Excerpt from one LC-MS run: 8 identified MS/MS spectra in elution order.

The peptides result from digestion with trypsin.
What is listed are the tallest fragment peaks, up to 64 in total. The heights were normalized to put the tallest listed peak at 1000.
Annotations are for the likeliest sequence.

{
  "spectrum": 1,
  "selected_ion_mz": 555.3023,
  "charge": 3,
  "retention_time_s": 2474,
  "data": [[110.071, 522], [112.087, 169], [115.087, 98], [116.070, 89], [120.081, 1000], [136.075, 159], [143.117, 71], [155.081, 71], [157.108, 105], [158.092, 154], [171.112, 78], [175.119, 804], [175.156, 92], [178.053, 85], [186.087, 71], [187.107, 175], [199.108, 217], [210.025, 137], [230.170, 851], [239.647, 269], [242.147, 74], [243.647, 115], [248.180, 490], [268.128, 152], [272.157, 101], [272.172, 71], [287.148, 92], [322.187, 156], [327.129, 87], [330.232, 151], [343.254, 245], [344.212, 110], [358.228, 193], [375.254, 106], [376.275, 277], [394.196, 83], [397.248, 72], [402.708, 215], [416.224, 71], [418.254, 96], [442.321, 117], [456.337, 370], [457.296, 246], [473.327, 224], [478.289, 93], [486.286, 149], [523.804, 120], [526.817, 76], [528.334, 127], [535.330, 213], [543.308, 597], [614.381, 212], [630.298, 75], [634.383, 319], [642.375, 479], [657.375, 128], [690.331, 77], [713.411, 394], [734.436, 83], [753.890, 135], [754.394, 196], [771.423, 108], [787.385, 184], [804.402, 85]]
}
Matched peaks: 175.119 = y1 +R, 478.289 = y3 +FR, 239.647 = y3++, 804.402 = y6 +PND, 402.708 = y6++, 358.228 = b1 +[TMT6plex]-Q, 486.286 = b2 +Q, 543.308 = b3 +G, 642.375 = b4 +V, 713.411 = b5 +A, 157.108 = y1-H2O, 158.092 = y1-NH3, 690.331 = y5-NH3, 787.385 = y6-NH3, 394.196 = y6-NH3++, 330.232 = a1, 614.381 = a4, 327.129 = internal-PND, 630.298 = internal-PNDFR, 112.087 = R-NH3 immonium, 120.081 = F immonium, 230.170 = intact tag
Ranking:
1. [TMT6plex]-QQGVAFPNDFRR: very strong, 99%

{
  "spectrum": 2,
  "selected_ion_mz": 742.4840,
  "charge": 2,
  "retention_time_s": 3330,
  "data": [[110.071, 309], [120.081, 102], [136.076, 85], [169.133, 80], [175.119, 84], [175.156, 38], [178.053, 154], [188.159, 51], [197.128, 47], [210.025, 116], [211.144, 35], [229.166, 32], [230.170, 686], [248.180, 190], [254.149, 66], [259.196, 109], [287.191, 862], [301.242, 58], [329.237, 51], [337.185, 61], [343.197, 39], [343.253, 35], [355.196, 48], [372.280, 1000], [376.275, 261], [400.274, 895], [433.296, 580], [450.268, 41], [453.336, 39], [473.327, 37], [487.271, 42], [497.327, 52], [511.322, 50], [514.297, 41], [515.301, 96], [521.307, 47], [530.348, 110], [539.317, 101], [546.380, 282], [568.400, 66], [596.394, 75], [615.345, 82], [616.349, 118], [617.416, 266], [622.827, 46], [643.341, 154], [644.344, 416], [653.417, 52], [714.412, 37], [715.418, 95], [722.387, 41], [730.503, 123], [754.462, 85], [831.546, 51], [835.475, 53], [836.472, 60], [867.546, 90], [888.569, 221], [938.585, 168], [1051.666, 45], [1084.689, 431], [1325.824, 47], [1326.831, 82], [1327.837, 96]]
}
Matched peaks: 376.275 = y1 +K[TMT6plex], 433.296 = y2 +G, 546.380 = y3 +I, 617.416 = y4 +A, 730.503 = y5 +L, 831.546 = y6 +T, 888.569 = y7 +G, 1084.689 = y9 +PV, 287.191 = b1 +[TMT6plex]-G, 400.274 = b2 +I, 497.327 = b3 +P, 596.394 = b4 +V, 653.417 = b5 +G, 754.462 = b6 +T, 867.546 = b7 +L, 938.585 = b8 +A, 1051.666 = b9 +I, 259.196 = a1, 372.280 = a2, 568.400 = a4, 169.133 = internal-PV-CO, 197.128 = internal-PV, 211.144 = internal-IP, 254.149 = internal-PVG, 343.197 = internal-GTLA, 355.196 = internal-PVGT, 539.317 = internal-PVGTLA, 230.170 = intact tag
Ranking:
1. [TMT6plex]-GIPVGTLAIGK[TMT6plex]: very strong, 99%

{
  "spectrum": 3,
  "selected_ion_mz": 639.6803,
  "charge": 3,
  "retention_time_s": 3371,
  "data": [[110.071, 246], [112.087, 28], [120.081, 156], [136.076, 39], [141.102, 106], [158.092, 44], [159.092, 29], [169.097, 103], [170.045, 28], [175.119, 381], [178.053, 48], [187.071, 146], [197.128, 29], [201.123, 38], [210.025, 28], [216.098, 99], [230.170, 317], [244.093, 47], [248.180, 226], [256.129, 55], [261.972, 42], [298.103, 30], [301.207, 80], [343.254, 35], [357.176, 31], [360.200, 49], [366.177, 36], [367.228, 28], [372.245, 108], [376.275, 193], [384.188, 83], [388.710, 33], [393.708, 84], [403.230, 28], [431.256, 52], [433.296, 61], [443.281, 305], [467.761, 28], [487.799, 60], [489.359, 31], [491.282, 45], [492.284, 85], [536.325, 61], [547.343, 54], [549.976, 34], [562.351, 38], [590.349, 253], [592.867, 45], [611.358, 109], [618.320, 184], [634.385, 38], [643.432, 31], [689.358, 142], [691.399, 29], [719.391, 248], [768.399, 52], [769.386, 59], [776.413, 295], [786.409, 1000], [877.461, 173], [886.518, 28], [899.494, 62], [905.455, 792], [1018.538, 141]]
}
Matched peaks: 175.119 = y1 +R, 403.230 = y3 +ID, 618.320 = y5 +SQ, 689.358 = y6 +A, 786.409 = y7 +P, 393.708 = y7++, 899.494 = y8 +I, 301.207 = b1 +[TMT6plex]-A, 372.245 = b2 +A, 443.281 = b3 +A, 590.349 = b4 +F, 719.391 = b5 +E, 776.413 = b6 +G, 905.455 = b7 +E, 1018.538 = b8 +L, 158.092 = y1-NH3, 768.399 = y7-H2O, 769.386 = y7-NH3, 562.351 = a4, 691.399 = a5, 877.461 = a7, 141.102 = internal-PA-CO, 169.097 = internal-PA, 187.071 = internal-EG, 216.098 = internal-SQ, 256.129 = internal-PAS, 357.176 = internal-QID, 384.188 = internal-PASQ, 112.087 = R-NH3 immonium, 120.081 = F immonium, 230.170 = intact tag
Ranking:
1. [TMT6plex]-AAAFEGELIPASQIDR: very strong, 99%

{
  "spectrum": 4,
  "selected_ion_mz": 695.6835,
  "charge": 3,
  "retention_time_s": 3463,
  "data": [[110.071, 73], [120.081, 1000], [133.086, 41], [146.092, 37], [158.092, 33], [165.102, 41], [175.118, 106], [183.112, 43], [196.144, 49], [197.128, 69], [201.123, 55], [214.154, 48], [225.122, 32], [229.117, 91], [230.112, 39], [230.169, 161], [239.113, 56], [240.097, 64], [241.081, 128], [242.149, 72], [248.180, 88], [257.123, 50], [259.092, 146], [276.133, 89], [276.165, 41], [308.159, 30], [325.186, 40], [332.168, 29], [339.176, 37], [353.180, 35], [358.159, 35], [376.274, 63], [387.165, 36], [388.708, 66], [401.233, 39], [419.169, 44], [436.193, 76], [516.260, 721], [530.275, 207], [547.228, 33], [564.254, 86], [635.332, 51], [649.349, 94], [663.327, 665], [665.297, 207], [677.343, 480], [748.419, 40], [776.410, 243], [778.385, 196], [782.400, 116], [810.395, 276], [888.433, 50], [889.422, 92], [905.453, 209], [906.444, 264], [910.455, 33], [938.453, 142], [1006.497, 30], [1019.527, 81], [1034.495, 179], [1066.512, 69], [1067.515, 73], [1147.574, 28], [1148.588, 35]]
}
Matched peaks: 175.118 = y1 +R, 276.165 = y2 +T, 436.193 = y3 +C[Carbamidomethyl], 564.254 = y4 +Q, 665.297 = y5 +T, 778.385 = y6 +L, 906.444 = y7 +Q, 1019.527 = y8 +I, 401.233 = b2 +[TMT6plex]-GN, 516.260 = b3 +D, 663.327 = b4 +F, 810.395 = b5 +F, 938.453 = b6 +Q, 1066.512 = b7 +Q, 158.092 = y1-NH3, 419.169 = y3-NH3, 547.228 = y4-NH3, 888.433 = y7-H2O, 889.422 = y7-NH3, 635.332 = a4, 782.400 = a5, 910.455 = a6, 214.154 = internal-QI-CO, 230.112 = internal-TQ, 242.149 = internal-QI, 257.123 = internal-QQ, 276.133 = internal-FQ, 120.081 = F immonium, 230.169 = intact tag, 1067.515 = b7 13C
Ranking:
1. [TMT6plex]-GNDFFQQIQLTQC[Carbamidomethyl]TR: very strong, 99%

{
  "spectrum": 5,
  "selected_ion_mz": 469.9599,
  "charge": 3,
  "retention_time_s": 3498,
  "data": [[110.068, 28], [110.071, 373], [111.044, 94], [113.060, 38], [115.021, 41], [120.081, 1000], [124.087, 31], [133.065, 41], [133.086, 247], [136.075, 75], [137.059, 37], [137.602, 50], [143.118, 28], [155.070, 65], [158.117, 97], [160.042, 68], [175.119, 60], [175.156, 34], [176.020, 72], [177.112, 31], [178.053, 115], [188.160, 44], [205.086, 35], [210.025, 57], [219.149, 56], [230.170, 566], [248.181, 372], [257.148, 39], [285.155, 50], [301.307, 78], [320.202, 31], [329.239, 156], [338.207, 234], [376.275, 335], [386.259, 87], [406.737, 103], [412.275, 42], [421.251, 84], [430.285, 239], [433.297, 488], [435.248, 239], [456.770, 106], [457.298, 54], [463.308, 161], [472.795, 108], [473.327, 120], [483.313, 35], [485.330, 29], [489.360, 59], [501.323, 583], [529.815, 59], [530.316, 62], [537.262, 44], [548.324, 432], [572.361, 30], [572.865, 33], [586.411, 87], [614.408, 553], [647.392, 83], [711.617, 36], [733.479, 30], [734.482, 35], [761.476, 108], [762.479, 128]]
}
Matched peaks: 376.275 = y1 +K[TMT6plex], 433.297 = y2 +G, 548.324 = y3 +D, 647.392 = y4 +V, 329.239 = b1 +[TMT6plex]-V, 430.285 = b2 +T, 501.323 = b3 +A, 614.408 = b4 +L, 761.476 = b5 +F, 530.316 = y3-H2O, 412.275 = b2-H2O, 483.313 = b3-H2O, 473.327 = a3, 586.411 = a4, 733.479 = a5, 120.081 = F immonium, 230.170 = intact tag
Ranking:
1. [TMT6plex]-VTALFVDGK[TMT6plex]: very strong, 99%

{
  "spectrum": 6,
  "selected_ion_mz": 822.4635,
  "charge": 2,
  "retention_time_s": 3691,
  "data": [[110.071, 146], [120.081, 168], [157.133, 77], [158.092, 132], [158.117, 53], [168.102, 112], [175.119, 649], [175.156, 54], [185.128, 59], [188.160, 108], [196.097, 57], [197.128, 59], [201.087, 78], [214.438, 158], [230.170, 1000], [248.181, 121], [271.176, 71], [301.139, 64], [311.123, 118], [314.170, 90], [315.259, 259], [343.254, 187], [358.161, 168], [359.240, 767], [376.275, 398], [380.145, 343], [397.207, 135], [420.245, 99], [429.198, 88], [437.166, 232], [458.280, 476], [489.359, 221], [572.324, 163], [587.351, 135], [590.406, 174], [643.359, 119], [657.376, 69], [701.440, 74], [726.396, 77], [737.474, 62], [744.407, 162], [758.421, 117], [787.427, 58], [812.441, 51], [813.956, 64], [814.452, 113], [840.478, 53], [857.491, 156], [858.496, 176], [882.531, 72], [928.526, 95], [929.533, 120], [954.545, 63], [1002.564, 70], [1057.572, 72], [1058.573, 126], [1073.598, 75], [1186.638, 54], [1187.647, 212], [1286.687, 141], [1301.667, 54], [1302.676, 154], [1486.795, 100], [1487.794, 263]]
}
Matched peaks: 175.119 = y1 +R, 359.240 = y3 +AL, 587.351 = y5 +LD, 787.427 = y7 +AE, 1186.638 = y11, 1301.667 = y12 +D, 343.254 = b1 +[TMT6plex]-I, 458.280 = b2 +D, 572.324 = b3 +N, 643.359 = b4 +A, 744.407 = b5 +T, 857.491 = b6 +L, 928.526 = b7 +A, 1057.572 = b8 +E, 158.092 = y1-NH3, 271.176 = y2-NH3, 726.396 = b5-H2O, 315.259 = a1, 314.170 = internal-LAE, 358.161 = internal-ELD, 429.198 = internal-AELD, 230.170 = intact tag
Ranking:
1. [TMT6plex]-IDNATLAELDALR: very strong, 99%

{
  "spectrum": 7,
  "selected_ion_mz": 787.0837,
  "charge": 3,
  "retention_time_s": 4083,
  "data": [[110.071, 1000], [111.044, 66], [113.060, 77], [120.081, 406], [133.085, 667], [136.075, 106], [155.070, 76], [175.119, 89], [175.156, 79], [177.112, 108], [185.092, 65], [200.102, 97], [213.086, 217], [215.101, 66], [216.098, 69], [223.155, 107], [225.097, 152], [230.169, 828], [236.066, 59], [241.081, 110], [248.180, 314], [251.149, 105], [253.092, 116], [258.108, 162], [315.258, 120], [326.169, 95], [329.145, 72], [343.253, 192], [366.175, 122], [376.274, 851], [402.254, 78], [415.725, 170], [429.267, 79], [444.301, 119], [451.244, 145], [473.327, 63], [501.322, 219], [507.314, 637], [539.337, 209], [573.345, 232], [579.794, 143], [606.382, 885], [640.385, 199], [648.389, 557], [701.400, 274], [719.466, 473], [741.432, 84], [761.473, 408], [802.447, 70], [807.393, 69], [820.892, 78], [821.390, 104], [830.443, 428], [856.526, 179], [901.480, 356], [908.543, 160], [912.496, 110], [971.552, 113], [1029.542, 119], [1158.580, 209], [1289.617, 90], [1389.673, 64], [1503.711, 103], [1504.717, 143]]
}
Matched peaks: 376.274 = y1 +K[TMT6plex], 507.314 = y2 +M, 606.382 = y3 +V, 719.466 = y4 +L, 856.526 = y5 +H, 971.552 = y6 +D, 343.253 = b1 +[TMT6plex]-I, 444.301 = b2 +T, 573.345 = b3 +E, 701.400 = b4 +Q, 830.443 = b5 +E, 901.480 = b6 +A, 1029.542 = b7 +Q, 1158.580 = b8 +E, 1289.617 = b9 +M, 1503.711 = b11 +VD, 820.892 = b12++ +H, 315.258 = a1, 802.447 = a5, 200.102 = internal-AQ, 215.101 = internal-VD, 223.155 = internal-HL-CO, 225.097 = internal-DH-CO, 251.149 = internal-HL, 253.092 = internal-DH, 258.108 = internal-EQ, 329.145 = internal-QEA, 366.175 = internal-DHL, 110.071 = H immonium, 230.169 = intact tag, 821.390 = b12++ 13C, 1504.717 = b11 13C
Ranking:
1. [TMT6plex]-ITEQEAQEMVDHLVMK[TMT6plex]: very strong, 99%
Apparently also in the isolation window: [TMT6plex]-ATVFIFPDLNTGNTTYK[TMT6plex] (3+), giving 402.254 = b2, 501.322 = b3, 539.337 = y2, 640.385 = y3, 648.389 = b4, 741.432 = y4, 761.473 = b5, 908.543 = b6, 912.496 = y6

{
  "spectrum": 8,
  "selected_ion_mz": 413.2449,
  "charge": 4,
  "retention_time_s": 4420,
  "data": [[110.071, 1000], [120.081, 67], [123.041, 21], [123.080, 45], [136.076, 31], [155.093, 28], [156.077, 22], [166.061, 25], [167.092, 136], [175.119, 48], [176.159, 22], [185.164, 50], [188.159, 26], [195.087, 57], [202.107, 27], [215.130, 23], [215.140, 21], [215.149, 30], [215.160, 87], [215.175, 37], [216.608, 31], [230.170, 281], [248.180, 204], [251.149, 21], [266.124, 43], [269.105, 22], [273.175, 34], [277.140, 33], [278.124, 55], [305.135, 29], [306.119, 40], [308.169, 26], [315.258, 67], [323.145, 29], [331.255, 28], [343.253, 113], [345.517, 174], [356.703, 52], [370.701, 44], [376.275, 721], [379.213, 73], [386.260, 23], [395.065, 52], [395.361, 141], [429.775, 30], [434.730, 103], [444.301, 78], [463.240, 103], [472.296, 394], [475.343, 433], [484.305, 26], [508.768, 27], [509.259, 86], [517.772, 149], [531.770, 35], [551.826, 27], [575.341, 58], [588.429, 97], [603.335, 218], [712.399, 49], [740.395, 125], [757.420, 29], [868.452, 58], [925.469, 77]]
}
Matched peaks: 376.275 = y1 +K[TMT6plex], 475.343 = y2 +V, 588.429 = y3 +L, 343.253 = b1 +[TMT6plex]-L, 472.296 = b2 +E, 603.335 = b3 +M, 740.395 = b4 +H, 370.701 = b4++, 868.452 = b5 +Q, 434.730 = b5++, 925.469 = b6 +G, 463.240 = b6++, 531.770 = b7++ +H, 315.258 = a1, 444.301 = a2, 575.341 = a3, 712.399 = a4, 167.092 = internal-GH-CO, 195.087 = internal-GH, 251.149 = internal-HL, 266.124 = internal-HQ, 269.105 = internal-MH, 308.169 = internal-GHL, 323.145 = internal-HQG, 110.071 = H immonium, 230.170 = intact tag
Ranking:
1. [TMT6plex]-LEMHQGHLVK[TMT6plex]: very strong, 99%